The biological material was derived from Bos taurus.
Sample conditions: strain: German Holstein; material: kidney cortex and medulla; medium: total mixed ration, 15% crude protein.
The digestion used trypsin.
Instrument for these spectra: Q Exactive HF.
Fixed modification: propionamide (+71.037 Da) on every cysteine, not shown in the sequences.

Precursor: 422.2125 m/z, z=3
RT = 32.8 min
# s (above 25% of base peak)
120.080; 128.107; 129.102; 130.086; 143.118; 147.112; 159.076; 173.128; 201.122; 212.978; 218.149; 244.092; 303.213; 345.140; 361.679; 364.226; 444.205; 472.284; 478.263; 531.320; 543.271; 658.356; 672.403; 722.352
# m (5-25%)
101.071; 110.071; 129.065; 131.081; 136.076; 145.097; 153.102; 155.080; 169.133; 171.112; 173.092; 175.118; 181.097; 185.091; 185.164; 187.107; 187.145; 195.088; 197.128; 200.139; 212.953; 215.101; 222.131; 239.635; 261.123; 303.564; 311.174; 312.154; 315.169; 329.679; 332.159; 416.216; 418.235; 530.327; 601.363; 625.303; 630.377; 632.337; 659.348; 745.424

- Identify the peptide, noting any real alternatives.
    VTGADVPM[+15.9949]PYAK (confidence 99%)

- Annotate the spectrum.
  129.102 is y1-H2O, 130.086 is y1-NH3, 136.076 is imm. Y, 147.112 is y1, 173.128 is a2, 200.139 is y2-H2O, 201.122 is b2, 218.149 is y2, 239.635 is y4^2, 244.092 is int GAD, 311.174 is b4-H2O, 312.154 is int DVP, 329.679 is y6-CH4SO^2, 332.159 is int PYA, 345.140 is int TGAD, 361.679 is y6^2, 444.205 is b5, 478.263 is y4, 543.271 is b6, 625.303 is y5, 658.356 is y6-CH4SO, 722.352 is y6

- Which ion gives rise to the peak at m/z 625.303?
  m/z 625.303 represents y5, namely the last 5 residues (MPYAK), charge 1+.

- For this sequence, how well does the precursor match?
  theoretical_mz=422.2129; error=-1.0 ppm.

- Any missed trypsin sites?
  The peptide contains none.

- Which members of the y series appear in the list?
  y1, y2, y4, y5 and y6.